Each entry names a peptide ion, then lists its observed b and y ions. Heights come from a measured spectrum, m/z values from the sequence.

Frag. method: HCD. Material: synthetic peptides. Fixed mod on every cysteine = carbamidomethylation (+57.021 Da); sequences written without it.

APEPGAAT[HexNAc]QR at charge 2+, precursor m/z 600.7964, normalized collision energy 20
169.097[20] b2;298.140[81] b3;452.230[100] y7 2+;516.751[26] y8 2+;523.251[6] b6;565.278[31] y9 2+;594.288[2] b7;607.305[3] y3;
678.342[3] y4;749.379[2] y5;903.453[100] y7;1032.496[18] y8

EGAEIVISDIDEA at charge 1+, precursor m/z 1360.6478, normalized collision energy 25
387.151[5] b4;500.235[16] b5;599.304[71] b6;649.268[7] y6;712.388[100] b7;762.352[40] y7;799.420[22] b8;861.420[23] y8;
914.447[62] b9;974.504[5] y9;1027.531[65] b10;1142.558[34] b11;1271.600[48] b12

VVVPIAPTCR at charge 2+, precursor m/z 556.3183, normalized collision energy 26
199.144[43] b2;298.213[13] b3;407.716[100] y7 2+;457.250[30] y8 2+;533.250[12] y4;604.287[17] y5;717.371[6] y6;814.424[78] y7;
913.492[8] y8

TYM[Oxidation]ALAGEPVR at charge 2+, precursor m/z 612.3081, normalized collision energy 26
175.119[5] y1;265.118[15] b2;371.240[23] y3;412.154[18] b3;480.253[33] y9 2+;483.191[27] b4;500.283[7] y4;557.304[72] y5;
561.784[8] y10 2+;596.275[15] b5;628.341[100] y6;667.312[9] b6;724.333[1] b7;741.425[45] y7;812.462[64] y8;853.376[3] b8;
959.498[52] y9

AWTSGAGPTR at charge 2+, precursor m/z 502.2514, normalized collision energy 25
175.119[2] y1;258.124[54] b2;359.171[10] b3;373.219[4] y3;373.693[5] y8 2+;430.241[14] y4;466.733[5] y9 2+;501.278[7] y5;
558.299[22] y6;574.262[2] b6;645.331[39] y7;746.379[100] y8

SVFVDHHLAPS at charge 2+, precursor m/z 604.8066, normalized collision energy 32
106.050[3] y1;187.108[8] b2;203.103[100] y2;274.140[11] y3;334.176[3] b3;411.698[2] b7 2+;468.240[4] b8 2+;503.759[6] b9 2+;
511.756[2] y9 2+;524.283[4] y5;548.271[2] b5;661.342[4] y6;685.330[6] b6;776.369[6] y7;822.389[15] b7;875.437[4] y8;
935.473[15] b8;1006.510[24] b9;1022.505[9] y9

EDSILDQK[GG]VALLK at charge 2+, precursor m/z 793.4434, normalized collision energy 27
147.113[26] y1;245.077[8] b2;260.197[29] y2;332.109[37] b3;373.281[19] y3;444.318[29] y4;445.193[23] b4;543.386[19] y5;
558.277[10] b5;571.351[17] y9 2+;627.893[9] y10 2+;671.409[30] y11 2+;673.304[5] b6;728.922[6] y12 2+;785.524[19] y6;801.362[5] b7;
913.583[27] y7;1028.610[100] y8;1043.500[12] b8;1141.694[93] y9;1213.606[7] b10;1254.778[7] y10;1326.690[17] b11;1341.810[3] y11;
1439.774[8] b12

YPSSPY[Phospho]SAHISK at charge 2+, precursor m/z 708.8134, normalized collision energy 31
147.113[8] y1;234.145[36] y2;261.123[33] b2;347.229[17] y3;348.155[20] b3;435.187[16] b4;484.288[14] y4;491.723[63] y8 2+;
535.239[27] y9 2+;535.703[23] b9 2+;555.325[5] y5;578.755[7] y10 2+;592.245[4] b10 2+;627.282[100] y11 2+;635.761[6] b11 2+;642.357[8] y6;
885.387[6] y7;933.339[3] b8;982.439[97] y8;1069.471[38] y9;1156.503[67] y10;1183.482[9] b10;1253.556[8] y11

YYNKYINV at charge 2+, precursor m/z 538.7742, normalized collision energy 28
118.086[46] y1;232.129[61] y2;327.134[39] b2;345.213[8] y3;441.177[10] b3;480.235[15] b7 2+;508.277[7] y4;569.272[28] b4;
636.372[17] y5;732.335[37] b5;750.414[100] y6;845.419[54] b6;913.478[44] y7;959.462[24] b7